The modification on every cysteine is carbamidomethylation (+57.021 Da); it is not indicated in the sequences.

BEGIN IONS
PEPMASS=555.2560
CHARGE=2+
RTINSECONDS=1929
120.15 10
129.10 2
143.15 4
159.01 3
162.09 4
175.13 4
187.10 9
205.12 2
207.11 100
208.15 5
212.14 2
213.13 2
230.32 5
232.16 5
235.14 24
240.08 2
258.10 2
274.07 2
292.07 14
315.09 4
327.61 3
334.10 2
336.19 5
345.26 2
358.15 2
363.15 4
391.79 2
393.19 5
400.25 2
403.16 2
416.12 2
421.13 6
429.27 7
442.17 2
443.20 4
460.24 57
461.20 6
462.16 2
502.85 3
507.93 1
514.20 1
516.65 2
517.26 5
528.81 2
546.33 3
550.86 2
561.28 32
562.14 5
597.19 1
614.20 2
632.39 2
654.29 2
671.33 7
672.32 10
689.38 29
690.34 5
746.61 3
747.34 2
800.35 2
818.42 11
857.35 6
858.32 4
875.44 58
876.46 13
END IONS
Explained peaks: y_1 (175.13) | y_2 (232.16) | y_3 (363.15) | y_4 (460.24) | y_5 (561.28) | y_6 (689.38) | y_7 (818.42) | y_8 (875.44) | b_2 (235.14) | b_3 (292.07) | b_4 (421.13) | b_7 (747.34) | y_4-NH3 (443.20) | y_6-H2O (671.33) | y_6-NH3 (672.32) | y_8-H2O (857.35) | b_3-H2O (274.07) | b_4-H2O (403.16) | a_2 (207.11) | a_4 (393.19) | precursor-H2O²⁺ (546.33) | F immonium (120.15) | y_4 isotope (461.20) | y_5 isotope (562.14) | y_6 isotope (690.34) | y_8 isotope (876.46)
Matches: {"SFGEQTPMGR": "firm"}
Mods: none | Mass error: +0.3 ppm | Intensity explained: 80% | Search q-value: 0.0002 | Stretches of unproven order: S1-F2

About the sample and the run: The study covers Rhizobium sp. Leaf68 and Sphingomonas sp. Leaf257. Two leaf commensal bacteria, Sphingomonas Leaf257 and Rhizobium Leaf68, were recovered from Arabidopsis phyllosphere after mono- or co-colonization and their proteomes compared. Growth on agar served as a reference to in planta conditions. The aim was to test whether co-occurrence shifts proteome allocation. The peptides come from proteins digested with trypsin. Measured on Orbitrap Fusion (HCD). Low-resolution MS/MS; allow 0.5 m/z on fragment masses.